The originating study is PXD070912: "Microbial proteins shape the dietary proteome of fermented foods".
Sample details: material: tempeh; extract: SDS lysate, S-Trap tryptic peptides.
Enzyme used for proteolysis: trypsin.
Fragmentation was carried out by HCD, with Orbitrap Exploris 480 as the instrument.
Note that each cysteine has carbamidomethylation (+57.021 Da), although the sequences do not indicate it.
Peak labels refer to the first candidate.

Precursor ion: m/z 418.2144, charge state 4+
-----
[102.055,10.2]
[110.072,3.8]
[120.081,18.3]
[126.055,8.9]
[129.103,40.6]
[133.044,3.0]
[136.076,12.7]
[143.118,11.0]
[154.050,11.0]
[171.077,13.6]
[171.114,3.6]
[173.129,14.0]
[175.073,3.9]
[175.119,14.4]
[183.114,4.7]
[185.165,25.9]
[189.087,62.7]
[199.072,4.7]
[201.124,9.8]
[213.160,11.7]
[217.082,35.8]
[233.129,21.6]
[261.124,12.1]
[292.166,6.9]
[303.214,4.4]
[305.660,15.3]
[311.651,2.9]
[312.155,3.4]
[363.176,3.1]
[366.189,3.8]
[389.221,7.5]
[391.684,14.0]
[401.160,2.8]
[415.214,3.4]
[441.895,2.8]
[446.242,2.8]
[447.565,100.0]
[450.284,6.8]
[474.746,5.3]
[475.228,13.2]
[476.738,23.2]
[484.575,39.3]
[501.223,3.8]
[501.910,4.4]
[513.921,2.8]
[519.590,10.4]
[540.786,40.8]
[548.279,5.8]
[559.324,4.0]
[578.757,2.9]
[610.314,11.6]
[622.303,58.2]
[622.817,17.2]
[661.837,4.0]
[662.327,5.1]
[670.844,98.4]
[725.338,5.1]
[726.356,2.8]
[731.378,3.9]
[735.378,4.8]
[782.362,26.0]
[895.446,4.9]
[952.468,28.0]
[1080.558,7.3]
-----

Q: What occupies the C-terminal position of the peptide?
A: R = arginine.

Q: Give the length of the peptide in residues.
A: A total of 14 residues.

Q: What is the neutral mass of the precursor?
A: 1668.828 Da = 4 × (m/z − 1.00728).

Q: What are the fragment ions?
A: imm E = 102.06, imm F = 120.08, imm C(cam) = 133.04, imm Y = 136.08, internal-GI-CO = 143.12, internal-GI = 171.11, a_2 = 173.13, y_1 = 175.12, b_2-H2O = 183.11, internal-SE-CO = 189.09, internal-SE-H2O = 199.07, b_2 = 201.12, internal-SE = 217.08, internal-PY-CO = 233.13, internal-PY = 261.12, internal-YK = 292.17, y_2 = 303.21, y_4 2+ = 305.66, b_3-H2O = 312.16, y_5 2+ = 363.18, internal-PYK = 389.22, y_6 2+ = 391.68, y_10 3+ = 415.21, internal-PYKG = 446.24, y_11 3+ = 447.57, y_3 = 450.28, y_8 2+ = 476.74, y_13 3+ = 519.59, y_9 2+ = 540.79, internal-PYKGI = 559.32, y_4 = 610.31, y_11-H2O 2+ = 661.84, y_11-NH3 2+ = 662.33, y_11 2+ = 670.84, y_5 = 725.34, y_12-H2O 2+ = 726.36, y_6 = 782.36, y_7 = 895.45, y_8 = 952.47, y_9 = 1080.56

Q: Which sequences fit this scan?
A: LSEPYKGIGDCFKR (confidence 0.99)

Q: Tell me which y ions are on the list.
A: y1, y2, y3, y4, y5, y6, y7, y8, y9, y10, y11 and y13.

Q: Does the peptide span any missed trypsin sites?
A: The chain stayed uncut after K6 and K13, which makes 2.

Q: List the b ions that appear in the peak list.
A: b2.